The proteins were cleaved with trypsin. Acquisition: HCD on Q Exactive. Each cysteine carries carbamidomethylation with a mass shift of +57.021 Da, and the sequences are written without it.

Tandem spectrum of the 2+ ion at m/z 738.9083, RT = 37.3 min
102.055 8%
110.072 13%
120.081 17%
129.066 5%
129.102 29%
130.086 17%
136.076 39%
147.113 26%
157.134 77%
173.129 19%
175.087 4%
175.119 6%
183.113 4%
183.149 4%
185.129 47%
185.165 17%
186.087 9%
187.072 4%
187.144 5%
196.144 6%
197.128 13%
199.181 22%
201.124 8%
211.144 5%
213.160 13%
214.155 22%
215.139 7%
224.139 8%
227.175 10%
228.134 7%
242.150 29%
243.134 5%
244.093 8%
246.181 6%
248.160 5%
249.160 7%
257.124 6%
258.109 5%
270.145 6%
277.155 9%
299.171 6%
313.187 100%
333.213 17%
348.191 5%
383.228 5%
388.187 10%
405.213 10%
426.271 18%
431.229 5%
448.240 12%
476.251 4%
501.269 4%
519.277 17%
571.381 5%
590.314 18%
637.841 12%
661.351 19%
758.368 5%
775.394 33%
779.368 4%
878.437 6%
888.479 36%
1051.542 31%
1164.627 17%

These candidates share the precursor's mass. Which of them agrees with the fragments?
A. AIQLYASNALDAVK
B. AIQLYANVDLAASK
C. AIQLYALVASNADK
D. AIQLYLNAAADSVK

Best fit: D

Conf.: firm
Peak annotations:
ion	m/z
y1	147.11
y2	246.18
y3	333.21
y4	448.24
y5	519.28
y6	590.31
y7	661.35
y8	775.39
y9	888.48
y10	1051.54
y11	1164.63
b2	185.13
b3	313.19
b4	426.27
y1-H2O	129.10
y1-NH3	130.09
y5-H2O	501.27
y8-NH3	758.37
y12-H2O^2	637.84
a2	157.13
internal NA	186.09
internal AD	187.07
internal IQ-CO	214.16
internal LN	228.13
internal IQ	242.15
internal LY-CO	249.16
internal NAA	257.12
internal AAD	258.11
internal LY	277.16
internal LNA	299.17
internal QLY	405.21
imm(Y)	136.08